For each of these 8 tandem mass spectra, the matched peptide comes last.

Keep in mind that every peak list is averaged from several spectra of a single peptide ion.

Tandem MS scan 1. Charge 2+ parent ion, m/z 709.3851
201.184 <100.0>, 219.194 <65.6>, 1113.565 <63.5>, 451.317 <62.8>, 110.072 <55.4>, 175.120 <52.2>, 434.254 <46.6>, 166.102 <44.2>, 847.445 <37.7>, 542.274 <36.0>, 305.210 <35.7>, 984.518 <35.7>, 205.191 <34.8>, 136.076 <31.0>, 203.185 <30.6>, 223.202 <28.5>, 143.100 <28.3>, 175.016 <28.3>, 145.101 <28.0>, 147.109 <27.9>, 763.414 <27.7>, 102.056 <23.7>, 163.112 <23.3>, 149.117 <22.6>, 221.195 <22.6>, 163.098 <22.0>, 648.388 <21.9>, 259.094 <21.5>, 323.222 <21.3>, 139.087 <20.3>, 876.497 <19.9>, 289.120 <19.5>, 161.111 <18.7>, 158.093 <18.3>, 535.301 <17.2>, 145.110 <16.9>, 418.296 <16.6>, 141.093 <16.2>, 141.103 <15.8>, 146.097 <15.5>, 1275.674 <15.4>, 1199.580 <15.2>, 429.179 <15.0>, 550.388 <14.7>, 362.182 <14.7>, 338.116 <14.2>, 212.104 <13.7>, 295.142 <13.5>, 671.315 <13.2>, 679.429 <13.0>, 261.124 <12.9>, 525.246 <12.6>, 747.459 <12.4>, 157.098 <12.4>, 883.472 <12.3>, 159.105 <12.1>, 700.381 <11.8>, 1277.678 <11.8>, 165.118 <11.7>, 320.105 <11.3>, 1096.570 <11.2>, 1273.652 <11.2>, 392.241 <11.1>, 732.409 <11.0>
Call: [iTRAQ8plex]-ETLVEYGFR
Match confidence: near certain
Competing matches: none
Modifications: an iTRAQ 8-plex tag on the N-terminus; Molecular formula: C58[13C]7H100N15[15N]O19; Monoisotopic mass: 1416.7556 Da; Matched intensity: 27%; Protein match: UvrABC system protein B (uvrB, P0A8F8); Protein's organism: Escherichia coli
Peak labels:
201.184 <100.0> (?), 219.194 <65.6> (?), 1113.565 <63.5> (?), 451.317 <62.8> (?), 110.072 <55.4> (?), 175.120 <52.2> (y1+), 434.254 <46.6> (b1+), 166.102 <44.2> (?), 847.445 <37.7> (?), 542.274 <36.0> (y4+), 305.210 <35.7> (intact tag), 984.518 <35.7> (y8+), 205.191 <34.8> (?), 136.076 <31.0> (imm. Y), 203.185 <30.6> (?), 223.202 <28.5> (?), 143.100 <28.3> (?), 175.016 <28.3> (?), 145.101 <28.0> (?), 147.109 <27.9> (?), 763.414 <27.7> (?), 102.056 <23.7> (imm. E), 163.112 <23.3> (?), 149.117 <22.6> (?), 221.195 <22.6> (?), 163.098 <22.0> (?), 648.388 <21.9> (b3+), 259.094 <21.5> (?), 323.222 <21.3> (?), 139.087 <20.3> (?), 876.497 <19.9> (b5+), 289.120 <19.5> (?), 161.111 <18.7> (?), 158.093 <18.3> (y1-NH3+), 535.301 <17.2> (b2+), 145.110 <16.9> (?), 418.296 <16.6> (?), 141.093 <16.2> (?), 141.103 <15.8> (?), 146.097 <15.5> (?), 1275.674 <15.4> (?), 1199.580 <15.2> (?), 429.179 <15.0> (?), 550.388 <14.7> (?), 362.182 <14.7> (y3-NH3+), 338.116 <14.2> (?), 212.104 <13.7> (?), 295.142 <13.5> (?), 671.315 <13.2> (y5+), 679.429 <13.0> (?), 261.124 <12.9> (?), 525.246 <12.6> (y4-NH3+), 747.459 <12.4> (b4+), 157.098 <12.4> (?), 883.472 <12.3> (y7+), 159.105 <12.1> (?), 700.381 <11.8> (parent-H2O++), 1277.678 <11.8> (?), 165.118 <11.7> (?), 320.105 <11.3> (?), 1096.570 <11.2> (b7+), 1273.652 <11.2> (?), 392.241 <11.1> (?), 732.409 <11.0> (?)

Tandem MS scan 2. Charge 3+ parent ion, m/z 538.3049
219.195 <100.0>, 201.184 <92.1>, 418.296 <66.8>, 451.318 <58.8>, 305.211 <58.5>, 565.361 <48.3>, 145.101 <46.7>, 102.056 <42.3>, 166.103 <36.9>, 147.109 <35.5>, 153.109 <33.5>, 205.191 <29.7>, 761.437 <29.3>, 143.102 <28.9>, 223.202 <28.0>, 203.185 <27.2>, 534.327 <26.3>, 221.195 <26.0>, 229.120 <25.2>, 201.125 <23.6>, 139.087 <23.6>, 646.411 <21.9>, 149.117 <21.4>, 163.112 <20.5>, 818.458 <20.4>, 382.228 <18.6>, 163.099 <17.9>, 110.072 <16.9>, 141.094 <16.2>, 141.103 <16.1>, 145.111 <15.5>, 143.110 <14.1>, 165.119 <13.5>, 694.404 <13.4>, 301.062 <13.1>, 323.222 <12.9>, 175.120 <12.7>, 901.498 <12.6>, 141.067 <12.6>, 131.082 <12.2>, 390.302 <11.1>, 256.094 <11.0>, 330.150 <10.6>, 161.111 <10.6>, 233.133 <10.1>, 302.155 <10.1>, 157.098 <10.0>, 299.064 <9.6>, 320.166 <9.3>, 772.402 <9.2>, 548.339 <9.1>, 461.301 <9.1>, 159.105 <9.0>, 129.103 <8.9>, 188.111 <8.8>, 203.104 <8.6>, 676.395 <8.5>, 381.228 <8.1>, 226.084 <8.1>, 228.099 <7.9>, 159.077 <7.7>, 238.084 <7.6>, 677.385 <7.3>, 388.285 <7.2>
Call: [iTRAQ8plex]-IDLDGTENK[iTRAQ8plex]
Match confidence: near certain
Competing matches: none
Modifications: an iTRAQ 8-plex tag on the N-terminus and an iTRAQ 8-plex tag on K9; Molecular formula: C55[13C]14H117N17[15N]2O24; Monoisotopic mass: 1611.8929 Da; Matched intensity: 29%; Protein match: Enolase (eno, P0A6P9); Protein's organism: Escherichia coli
Peak labels:
219.195 <100.0> (?), 201.184 <92.1> (?), 418.296 <66.8> (b1+), 451.318 <58.8> (y1+), 305.211 <58.5> (intact tag), 565.361 <48.3> (y2+), 145.101 <46.7> (?), 102.056 <42.3> (imm. E), 166.103 <36.9> (?), 147.109 <35.5> (?), 153.109 <33.5> (?), 205.191 <29.7> (?), 761.437 <29.3> (b4+), 143.102 <28.9> (?), 223.202 <28.0> (?), 203.185 <27.2> (?), 534.327 <26.3> (?), 221.195 <26.0> (?), 229.120 <25.2> (?), 201.125 <23.6> (?), 139.087 <23.6> (?), 646.411 <21.9> (b3+), 149.117 <21.4> (?), 163.112 <20.5> (?), 818.458 <20.4> (b5+), 382.228 <18.6> (?), 163.099 <17.9> (?), 110.072 <16.9> (?), 141.094 <16.2> (?), 141.103 <16.1> (?), 145.111 <15.5> (?), 143.110 <14.1> (?), 165.119 <13.5> (?), 694.404 <13.4> (y3+), 301.062 <13.1> (?), 323.222 <12.9> (?), 175.120 <12.7> (?), 901.498 <12.6> (b6-H2O+), 141.067 <12.6> (?), 131.082 <12.2> (?), 390.302 <11.1> (a1+), 256.094 <11.0> (?), 330.150 <10.6> (?), 161.111 <10.6> (?), 233.133 <10.1> (?), 302.155 <10.1> (?), 157.098 <10.0> (?), 299.064 <9.6> (?), 320.166 <9.3> (?), 772.402 <9.2> (?), 548.339 <9.1> (y2-NH3+), 461.301 <9.1> (?), 159.105 <9.0> (?), 129.103 <8.9> (?), 188.111 <8.8> (?), 203.104 <8.6> (?), 676.395 <8.5> (y3-H2O+), 381.228 <8.1> (?), 226.084 <8.1> (?), 228.099 <7.9> (?), 159.077 <7.7> (?), 238.084 <7.6> (?), 677.385 <7.3> (y3-NH3+), 388.285 <7.2> (?)

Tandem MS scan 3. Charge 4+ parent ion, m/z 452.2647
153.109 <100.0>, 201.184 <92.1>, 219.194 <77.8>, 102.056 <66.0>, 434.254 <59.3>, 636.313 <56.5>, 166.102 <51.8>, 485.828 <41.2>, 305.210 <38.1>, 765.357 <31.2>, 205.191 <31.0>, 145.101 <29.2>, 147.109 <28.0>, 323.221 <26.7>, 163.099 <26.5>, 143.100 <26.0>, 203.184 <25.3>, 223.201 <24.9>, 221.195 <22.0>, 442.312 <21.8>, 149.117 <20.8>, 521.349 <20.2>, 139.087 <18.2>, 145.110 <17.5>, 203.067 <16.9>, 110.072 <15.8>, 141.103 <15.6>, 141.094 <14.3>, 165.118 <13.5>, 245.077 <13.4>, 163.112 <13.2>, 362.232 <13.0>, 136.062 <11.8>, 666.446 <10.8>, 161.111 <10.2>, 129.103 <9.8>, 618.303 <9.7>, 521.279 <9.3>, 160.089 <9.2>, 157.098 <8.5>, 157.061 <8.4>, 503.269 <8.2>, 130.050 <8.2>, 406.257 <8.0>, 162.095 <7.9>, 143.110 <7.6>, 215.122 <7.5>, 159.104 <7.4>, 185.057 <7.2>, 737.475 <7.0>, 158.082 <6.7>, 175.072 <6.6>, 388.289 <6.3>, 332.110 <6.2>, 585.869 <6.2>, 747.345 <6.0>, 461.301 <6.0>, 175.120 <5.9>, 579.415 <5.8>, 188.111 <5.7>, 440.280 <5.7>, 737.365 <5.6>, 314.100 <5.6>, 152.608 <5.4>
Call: [iTRAQ8plex]-ESDEASK[iTRAQ8plex]K[iTRAQ8plex]
Match confidence: near certain
Competing matches: none
Modifications: an iTRAQ 8-plex tag on the N-terminus, an iTRAQ 8-plex tag on K7 and an iTRAQ 8-plex tag on K8; Molecular formula: C56[13C]21H132N19[15N]3O26; Monoisotopic mass: 1805.0299 Da; Matched intensity: 29%; Protein match: Chaperone protein ClpB (clpB, P63284); Protein's organism: Escherichia coli
Peak labels:
153.109 <100.0> (?), 201.184 <92.1> (?), 219.194 <77.8> (?), 102.056 <66.0> (imm. E), 434.254 <59.3> (b1+), 636.313 <56.5> (b3+), 166.102 <51.8> (?), 485.828 <41.2> (y3++), 305.210 <38.1> (intact tag), 765.357 <31.2> (b4+), 205.191 <31.0> (?), 145.101 <29.2> (?), 147.109 <28.0> (?), 323.221 <26.7> (?), 163.099 <26.5> (?), 143.100 <26.0> (?), 203.184 <25.3> (?), 223.201 <24.9> (?), 221.195 <22.0> (?), 442.312 <21.8> (y2++), 149.117 <20.8> (?), 521.349 <20.2> (y4++), 139.087 <18.2> (?), 145.110 <17.5> (?), 203.067 <16.9> (?), 110.072 <15.8> (?), 141.103 <15.6> (?), 141.094 <14.3> (?), 165.118 <13.5> (?), 245.077 <13.4> (?), 163.112 <13.2> (?), 362.232 <13.0> (?), 136.062 <11.8> (?), 666.446 <10.8> (?), 161.111 <10.2> (?), 129.103 <9.8> (?), 618.303 <9.7> (b3-H2O+), 521.279 <9.3> (?), 160.089 <9.2> (?), 157.098 <8.5> (?), 157.061 <8.4> (?), 503.269 <8.2> (?), 130.050 <8.2> (?), 406.257 <8.0> (a1+), 162.095 <7.9> (?), 143.110 <7.6> (?), 215.122 <7.5> (?), 159.104 <7.4> (?), 185.057 <7.2> (?), 737.475 <7.0> (?), 158.082 <6.7> (?), 175.072 <6.6> (?), 388.289 <6.3> (?), 332.110 <6.2> (internal-SDE), 585.869 <6.2> (y5++), 747.345 <6.0> (b4-H2O+), 461.301 <6.0> (?), 175.120 <5.9> (?), 579.415 <5.8> (?), 188.111 <5.7> (?), 440.280 <5.7> (?), 737.365 <5.6> (a4+), 314.100 <5.6> (internal-SDE-H2O), 152.608 <5.4> (?)

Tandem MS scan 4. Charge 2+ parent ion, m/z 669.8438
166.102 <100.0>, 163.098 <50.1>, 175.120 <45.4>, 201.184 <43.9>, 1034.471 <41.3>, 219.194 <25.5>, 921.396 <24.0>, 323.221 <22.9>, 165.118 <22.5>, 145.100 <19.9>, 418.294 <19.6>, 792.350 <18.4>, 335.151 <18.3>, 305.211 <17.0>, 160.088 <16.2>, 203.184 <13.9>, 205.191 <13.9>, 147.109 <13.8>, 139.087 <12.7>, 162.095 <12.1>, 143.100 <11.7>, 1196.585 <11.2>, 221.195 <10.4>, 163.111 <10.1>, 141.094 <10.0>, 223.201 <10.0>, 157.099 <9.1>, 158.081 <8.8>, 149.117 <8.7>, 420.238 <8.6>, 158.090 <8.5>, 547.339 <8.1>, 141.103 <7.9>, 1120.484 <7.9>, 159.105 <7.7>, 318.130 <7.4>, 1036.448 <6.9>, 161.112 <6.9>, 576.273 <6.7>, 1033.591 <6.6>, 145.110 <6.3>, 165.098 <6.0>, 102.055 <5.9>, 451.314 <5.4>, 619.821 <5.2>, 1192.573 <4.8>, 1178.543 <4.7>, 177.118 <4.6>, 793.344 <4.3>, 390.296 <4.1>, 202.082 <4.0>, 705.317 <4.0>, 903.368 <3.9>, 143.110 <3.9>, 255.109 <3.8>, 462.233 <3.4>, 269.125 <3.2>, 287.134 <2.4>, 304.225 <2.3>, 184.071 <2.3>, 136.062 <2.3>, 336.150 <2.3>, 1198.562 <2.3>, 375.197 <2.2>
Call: [iTRAQ8plex]-IESENSAER
Match confidence: near certain
Competing matches: none
Modifications: an iTRAQ 8-plex tag on the N-terminus; Molecular formula: C47[13C]7H91N16[15N]O22; Monoisotopic mass: 1337.6730 Da; Matched intensity: 22%; Protein match: Small ribosomal subunit protein bS1 (rpsA, P0AG67); Protein's organism: Escherichia coli
Peak labels:
166.102 <100.0> (?), 163.098 <50.1> (?), 175.120 <45.4> (y1+), 201.184 <43.9> (?), 1034.471 <41.3> (?), 219.194 <25.5> (?), 921.396 <24.0> (y8+), 323.221 <22.9> (?), 165.118 <22.5> (?), 145.100 <19.9> (?), 418.294 <19.6> (b1+), 792.350 <18.4> (y7+), 335.151 <18.3> (?), 305.211 <17.0> (intact tag), 160.088 <16.2> (?), 203.184 <13.9> (?), 205.191 <13.9> (?), 147.109 <13.8> (?), 139.087 <12.7> (?), 162.095 <12.1> (?), 143.100 <11.7> (?), 1196.585 <11.2> (?), 221.195 <10.4> (?), 163.111 <10.1> (?), 141.094 <10.0> (?), 223.201 <10.0> (?), 157.099 <9.1> (?), 158.081 <8.8> (?), 149.117 <8.7> (?), 420.238 <8.6> (?), 158.090 <8.5> (y1-NH3+), 547.339 <8.1> (b2+), 141.103 <7.9> (?), 1120.484 <7.9> (?), 159.105 <7.7> (?), 318.130 <7.4> (?), 1036.448 <6.9> (?), 161.112 <6.9> (?), 576.273 <6.7> (y5+), 1033.591 <6.6> (?), 145.110 <6.3> (?), 165.098 <6.0> (?), 102.055 <5.9> (imm. E), 451.314 <5.4> (?), 619.821 <5.2> (?), 1192.573 <4.8> (?), 1178.543 <4.7> (?), 177.118 <4.6> (?), 793.344 <4.3> (y7+ isotope), 390.296 <4.1> (a1+), 202.082 <4.0> (?), 705.317 <4.0> (y6+), 903.368 <3.9> (y8-H2O+), 143.110 <3.9> (?), 255.109 <3.8> (?), 462.233 <3.4> (y4+), 269.125 <3.2> (?), 287.134 <2.4> (y2-NH3+), 304.225 <2.3> (?), 184.071 <2.3> (?), 136.062 <2.3> (?), 336.150 <2.3> (?), 1198.562 <2.3> (?), 375.197 <2.2> (y3+)

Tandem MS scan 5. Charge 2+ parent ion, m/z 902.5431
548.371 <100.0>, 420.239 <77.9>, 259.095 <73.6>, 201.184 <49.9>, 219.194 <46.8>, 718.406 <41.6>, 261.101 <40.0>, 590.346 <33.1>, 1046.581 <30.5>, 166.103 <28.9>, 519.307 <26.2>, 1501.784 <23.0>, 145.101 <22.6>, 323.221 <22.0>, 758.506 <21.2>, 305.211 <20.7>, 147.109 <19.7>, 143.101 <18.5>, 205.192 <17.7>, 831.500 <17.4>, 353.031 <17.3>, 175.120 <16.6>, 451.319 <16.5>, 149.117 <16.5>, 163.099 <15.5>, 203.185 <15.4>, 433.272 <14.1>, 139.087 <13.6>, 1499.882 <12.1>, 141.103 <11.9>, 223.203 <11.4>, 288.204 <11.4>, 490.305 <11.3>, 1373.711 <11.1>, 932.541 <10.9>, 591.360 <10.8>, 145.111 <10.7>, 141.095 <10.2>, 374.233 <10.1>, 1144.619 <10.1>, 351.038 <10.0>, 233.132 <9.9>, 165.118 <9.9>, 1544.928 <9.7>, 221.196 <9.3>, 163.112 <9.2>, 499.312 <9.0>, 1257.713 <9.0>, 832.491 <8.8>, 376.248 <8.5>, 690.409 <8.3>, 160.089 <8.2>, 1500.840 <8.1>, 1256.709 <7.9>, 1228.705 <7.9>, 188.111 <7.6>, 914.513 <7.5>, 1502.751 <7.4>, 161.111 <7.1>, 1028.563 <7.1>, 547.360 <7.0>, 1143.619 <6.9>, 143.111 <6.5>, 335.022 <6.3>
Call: [iTRAQ8plex]-DVAQLTNPLPK[iTRAQ8plex]
Match confidence: near certain
Competing matches: none
Modifications: an iTRAQ 8-plex tag on the N-terminus and an iTRAQ 8-plex tag on K11; Molecular formula: C67[13C]14H138N20[15N]2O23; Monoisotopic mass: 1803.0716 Da; Matched intensity: 39%; Protein match: Ribosomal RNA large subunit methyltransferase K/L (rlmL, P75864); Protein's organism: Escherichia coli
Peak labels:
548.371 <100.0> (y2+), 420.239 <77.9> (b1+), 259.095 <73.6> (?), 201.184 <49.9> (?), 219.194 <46.8> (?), 718.406 <41.6> (b4+), 261.101 <40.0> (?), 590.346 <33.1> (b3+), 1046.581 <30.5> (b7+), 166.103 <28.9> (?), 519.307 <26.2> (b2+), 1501.784 <23.0> (?), 145.101 <22.6> (?), 323.221 <22.0> (?), 758.506 <21.2> (y4+), 305.211 <20.7> (intact tag), 147.109 <19.7> (?), 143.101 <18.5> (?), 205.192 <17.7> (?), 831.500 <17.4> (b5+), 353.031 <17.3> (?), 175.120 <16.6> (?), 451.319 <16.5> (y1+), 149.117 <16.5> (?), 163.099 <15.5> (?), 203.185 <15.4> (?), 433.272 <14.1> (?), 139.087 <13.6> (?), 1499.882 <12.1> (?), 141.103 <11.9> (?), 223.203 <11.4> (?), 288.204 <11.4> (?), 490.305 <11.3> (?), 1373.711 <11.1> (?), 932.541 <10.9> (b6+), 591.360 <10.8> (?), 145.111 <10.7> (?), 141.095 <10.2> (?), 374.233 <10.1> (?), 1144.619 <10.1> (?), 351.038 <10.0> (?), 233.132 <9.9> (?), 165.118 <9.9> (?), 1544.928 <9.7> (?), 221.196 <9.3> (?), 163.112 <9.2> (?), 499.312 <9.0> (?), 1257.713 <9.0> (b9+ isotope), 832.491 <8.8> (b5+ isotope), 376.248 <8.5> (?), 690.409 <8.3> (a4+), 160.089 <8.2> (?), 1500.840 <8.1> (?), 1256.709 <7.9> (b9+), 1228.705 <7.9> (a9+), 188.111 <7.6> (?), 914.513 <7.5> (b6-H2O+), 1502.751 <7.4> (?), 161.111 <7.1> (?), 1028.563 <7.1> (b7-H2O+), 547.360 <7.0> (?), 1143.619 <6.9> (b8+), 143.111 <6.5> (?), 335.022 <6.3> (?)

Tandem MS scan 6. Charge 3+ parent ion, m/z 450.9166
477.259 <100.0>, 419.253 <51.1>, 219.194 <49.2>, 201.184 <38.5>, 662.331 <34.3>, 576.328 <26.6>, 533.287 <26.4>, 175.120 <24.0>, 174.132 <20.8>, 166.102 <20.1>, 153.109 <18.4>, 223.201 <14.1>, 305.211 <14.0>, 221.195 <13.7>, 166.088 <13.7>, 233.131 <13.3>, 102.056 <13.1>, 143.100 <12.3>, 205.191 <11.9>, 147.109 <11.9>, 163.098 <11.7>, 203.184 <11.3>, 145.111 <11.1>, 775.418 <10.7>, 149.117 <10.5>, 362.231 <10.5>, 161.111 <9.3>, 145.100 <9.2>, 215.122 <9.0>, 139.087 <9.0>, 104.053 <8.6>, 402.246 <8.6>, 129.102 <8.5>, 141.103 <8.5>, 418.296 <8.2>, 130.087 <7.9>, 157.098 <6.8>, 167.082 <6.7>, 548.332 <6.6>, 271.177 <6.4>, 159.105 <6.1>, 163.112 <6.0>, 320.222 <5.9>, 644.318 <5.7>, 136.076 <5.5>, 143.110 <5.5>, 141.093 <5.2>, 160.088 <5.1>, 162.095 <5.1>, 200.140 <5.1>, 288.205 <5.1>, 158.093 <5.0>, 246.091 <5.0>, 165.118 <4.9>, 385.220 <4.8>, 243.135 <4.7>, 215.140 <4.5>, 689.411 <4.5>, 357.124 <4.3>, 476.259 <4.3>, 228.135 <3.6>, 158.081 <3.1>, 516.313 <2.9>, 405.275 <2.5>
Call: [iTRAQ8plex]-GDVLEMNIR
Match confidence: near certain
Competing matches: none
Modifications: an iTRAQ 8-plex tag on the N-terminus; Molecular formula: C50[13C]7H99N16[15N]O18S; Monoisotopic mass: 1349.7280 Da; Matched intensity: 38%; Protein match: Probable quinol monooxygenase YgiN (ygiN, P0ADU2); Protein's organism: Escherichia coli
Peak labels:
477.259 <100.0> (b2+), 419.253 <51.1> (?), 219.194 <49.2> (?), 201.184 <38.5> (?), 662.331 <34.3> (y5+), 576.328 <26.6> (b3+), 533.287 <26.4> (y4+), 175.120 <24.0> (y1+), 174.132 <20.8> (?), 166.102 <20.1> (?), 153.109 <18.4> (?), 223.201 <14.1> (?), 305.211 <14.0> (intact tag), 221.195 <13.7> (?), 166.088 <13.7> (?), 233.131 <13.3> (?), 102.056 <13.1> (imm. E), 143.100 <12.3> (?), 205.191 <11.9> (?), 147.109 <11.9> (?), 163.098 <11.7> (?), 203.184 <11.3> (?), 145.111 <11.1> (?), 775.418 <10.7> (y6+), 149.117 <10.5> (?), 362.231 <10.5> (b1+), 161.111 <9.3> (?), 145.100 <9.2> (?), 215.122 <9.0> (?), 139.087 <9.0> (?), 104.053 <8.6> (imm. M), 402.246 <8.6> (y3+), 129.102 <8.5> (?), 141.103 <8.5> (?), 418.296 <8.2> (?), 130.087 <7.9> (?), 157.098 <6.8> (?), 167.082 <6.7> (?), 548.332 <6.6> (a3+), 271.177 <6.4> (y2-NH3+), 159.105 <6.1> (?), 163.112 <6.0> (?), 320.222 <5.9> (?), 644.318 <5.7> (y5-H2O+), 136.076 <5.5> (?), 143.110 <5.5> (?), 141.093 <5.2> (?), 160.088 <5.1> (?), 162.095 <5.1> (?), 200.140 <5.1> (?), 288.205 <5.1> (y2+), 158.093 <5.0> (y1-NH3+), 246.091 <5.0> (?), 165.118 <4.9> (?), 385.220 <4.8> (y3-NH3+), 243.135 <4.7> (?), 215.140 <4.5> (?), 689.411 <4.5> (b4+), 357.124 <4.3> (?), 476.259 <4.3> (?), 228.135 <3.6> (?), 158.081 <3.1> (?), 516.313 <2.9> (?), 405.275 <2.5> (?)

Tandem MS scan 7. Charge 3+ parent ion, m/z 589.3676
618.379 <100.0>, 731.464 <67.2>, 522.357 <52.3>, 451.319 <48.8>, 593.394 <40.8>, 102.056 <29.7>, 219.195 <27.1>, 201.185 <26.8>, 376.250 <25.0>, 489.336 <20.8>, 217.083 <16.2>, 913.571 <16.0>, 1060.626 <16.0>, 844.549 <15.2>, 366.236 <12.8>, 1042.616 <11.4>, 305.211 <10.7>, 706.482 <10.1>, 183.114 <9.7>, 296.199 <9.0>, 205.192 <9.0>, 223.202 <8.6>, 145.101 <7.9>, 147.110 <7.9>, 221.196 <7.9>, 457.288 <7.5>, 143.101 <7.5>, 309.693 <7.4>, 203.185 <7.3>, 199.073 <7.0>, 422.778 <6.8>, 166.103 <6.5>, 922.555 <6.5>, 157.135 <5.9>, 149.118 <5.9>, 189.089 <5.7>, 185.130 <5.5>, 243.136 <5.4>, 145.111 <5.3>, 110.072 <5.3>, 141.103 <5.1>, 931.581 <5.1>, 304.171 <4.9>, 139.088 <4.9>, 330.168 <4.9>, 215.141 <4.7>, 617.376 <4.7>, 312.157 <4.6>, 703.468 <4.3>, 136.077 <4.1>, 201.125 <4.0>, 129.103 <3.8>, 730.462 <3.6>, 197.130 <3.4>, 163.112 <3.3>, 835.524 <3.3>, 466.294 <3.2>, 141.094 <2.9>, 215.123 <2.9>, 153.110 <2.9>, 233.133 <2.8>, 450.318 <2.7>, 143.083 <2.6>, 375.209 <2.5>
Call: [iTRAQ8plex]-ALEIISELAAK[iTRAQ8plex]
Match confidence: near certain
Competing matches: none
Modifications: an iTRAQ 8-plex tag on the N-terminus and an iTRAQ 8-plex tag on K11; Molecular formula: C66[13C]14H140N18[15N]2O23; Monoisotopic mass: 1765.0811 Da; Matched intensity: 70%; Protein match: Nitrogen regulatory protein (ptsN, P69829); Protein's organism: Escherichia coli
Peak labels:
618.379 <100.0> (b3+), 731.464 <67.2> (b4+), 522.357 <52.3> (y2+), 451.319 <48.8> (y1+), 593.394 <40.8> (y3+), 102.056 <29.7> (imm. E), 219.195 <27.1> (?), 201.185 <26.8> (?), 376.250 <25.0> (b1+), 489.336 <20.8> (b2+), 217.083 <16.2> (internal-SE), 913.571 <16.0> (b6-H2O+), 1060.626 <16.0> (b7+), 844.549 <15.2> (b5+), 366.236 <12.8> (?), 1042.616 <11.4> (b7-H2O+), 305.211 <10.7> (intact tag), 706.482 <10.1> (y4+), 183.114 <9.7> (internal-IS-H2O), 296.199 <9.0> (?), 205.192 <9.0> (?), 223.202 <8.6> (?), 145.101 <7.9> (?), 147.110 <7.9> (?), 221.196 <7.9> (?), 457.288 <7.5> (?), 143.101 <7.5> (?), 309.693 <7.4> (?), 203.185 <7.3> (?), 199.073 <7.0> (internal-SE-H2O), 422.778 <6.8> (?), 166.103 <6.5> (?), 922.555 <6.5> (y6+), 157.135 <5.9> (internal-LA-CO), 149.118 <5.9> (?), 189.089 <5.7> (internal-SE-CO), 185.130 <5.5> (internal-LA), 243.136 <5.4> (internal-LE), 145.111 <5.3> (?), 110.072 <5.3> (?), 141.103 <5.1> (?), 931.581 <5.1> (b6+), 304.171 <4.9> (?), 139.088 <4.9> (?), 330.168 <4.9> (internal-ISE), 215.141 <4.7> (internal-LE-CO), 617.376 <4.7> (?), 312.157 <4.6> (internal-ISE-H2O), 703.468 <4.3> (a4+), 136.077 <4.1> (?), 201.125 <4.0> (internal-IS), 129.103 <3.8> (?), 730.462 <3.6> (?), 197.130 <3.4> (?), 163.112 <3.3> (?), 835.524 <3.3> (y5+), 466.294 <3.2> (?), 141.094 <2.9> (?), 215.123 <2.9> (?), 153.110 <2.9> (?), 233.133 <2.8> (?), 450.318 <2.7> (?), 143.083 <2.6> (internal-AA), 375.209 <2.5> (?)

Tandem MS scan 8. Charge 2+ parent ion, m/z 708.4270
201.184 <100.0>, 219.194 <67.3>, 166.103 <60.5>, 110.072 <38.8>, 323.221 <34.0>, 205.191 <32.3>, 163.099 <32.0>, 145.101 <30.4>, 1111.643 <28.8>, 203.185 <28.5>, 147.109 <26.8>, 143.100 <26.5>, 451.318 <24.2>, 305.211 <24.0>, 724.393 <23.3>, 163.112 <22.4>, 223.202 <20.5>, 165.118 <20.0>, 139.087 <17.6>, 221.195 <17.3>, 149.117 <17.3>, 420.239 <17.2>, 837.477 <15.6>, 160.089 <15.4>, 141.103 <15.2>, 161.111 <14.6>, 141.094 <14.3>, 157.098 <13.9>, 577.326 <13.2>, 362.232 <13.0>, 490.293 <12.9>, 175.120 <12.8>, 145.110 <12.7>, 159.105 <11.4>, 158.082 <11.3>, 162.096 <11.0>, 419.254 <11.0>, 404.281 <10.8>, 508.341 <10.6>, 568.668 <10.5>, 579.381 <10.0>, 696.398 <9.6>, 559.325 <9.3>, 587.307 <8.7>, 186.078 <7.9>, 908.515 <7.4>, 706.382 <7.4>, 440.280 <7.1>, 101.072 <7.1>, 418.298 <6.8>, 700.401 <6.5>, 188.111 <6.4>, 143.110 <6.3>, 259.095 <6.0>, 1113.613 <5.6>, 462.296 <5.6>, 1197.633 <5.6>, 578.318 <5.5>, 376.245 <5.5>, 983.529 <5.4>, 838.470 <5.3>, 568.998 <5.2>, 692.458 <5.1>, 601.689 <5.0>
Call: [iTRAQ8plex]-GGASFIAGK[iTRAQ8plex]
Match confidence: near certain
Competing matches: none
Modifications: an iTRAQ 8-plex tag on the N-terminus and an iTRAQ 8-plex tag on K9; Molecular formula: C50[13C]14H106N16[15N]2O17; Monoisotopic mass: 1414.8394 Da; Matched intensity: 18%; Protein match: Fructose-bisphosphate aldolase class 2 (fbaA, P0AB71); Protein's organism: Escherichia coli
Peak labels:
201.184 <100.0> (?), 219.194 <67.3> (?), 166.103 <60.5> (?), 110.072 <38.8> (?), 323.221 <34.0> (?), 205.191 <32.3> (?), 163.099 <32.0> (?), 145.101 <30.4> (?), 1111.643 <28.8> (?), 203.185 <28.5> (?), 147.109 <26.8> (?), 143.100 <26.5> (?), 451.318 <24.2> (y1+), 305.211 <24.0> (intact tag), 724.393 <23.3> (b5+), 163.112 <22.4> (?), 223.202 <20.5> (?), 165.118 <20.0> (?), 139.087 <17.6> (?), 221.195 <17.3> (?), 149.117 <17.3> (?), 420.239 <17.2> (?), 837.477 <15.6> (b6+), 160.089 <15.4> (?), 141.103 <15.2> (?), 161.111 <14.6> (?), 141.094 <14.3> (?), 157.098 <13.9> (?), 577.326 <13.2> (b4+), 362.232 <13.0> (b1+), 490.293 <12.9> (b3+), 175.120 <12.8> (?), 145.110 <12.7> (?), 159.105 <11.4> (?), 158.082 <11.3> (?), 162.096 <11.0> (?), 419.254 <11.0> (b2+), 404.281 <10.8> (?), 508.341 <10.6> (y2+), 568.668 <10.5> (?), 579.381 <10.0> (y3+), 696.398 <9.6> (a5+), 559.325 <9.3> (?), 587.307 <8.7> (?), 186.078 <7.9> (?), 908.515 <7.4> (b7+), 706.382 <7.4> (b5-H2O+), 440.280 <7.1> (?), 101.072 <7.1> (?), 418.298 <6.8> (?), 700.401 <6.5> (?), 188.111 <6.4> (?), 143.110 <6.3> (?), 259.095 <6.0> (?), 1113.613 <5.6> (?), 462.296 <5.6> (a3+), 1197.633 <5.6> (?), 578.318 <5.5> (?), 376.245 <5.5> (?), 983.529 <5.4> (?), 838.470 <5.3> (b6+ isotope), 568.998 <5.2> (?), 692.458 <5.1> (y4+), 601.689 <5.0> (?)

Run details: Species of origin: Escherichia coli. Fragmentation type: HCD.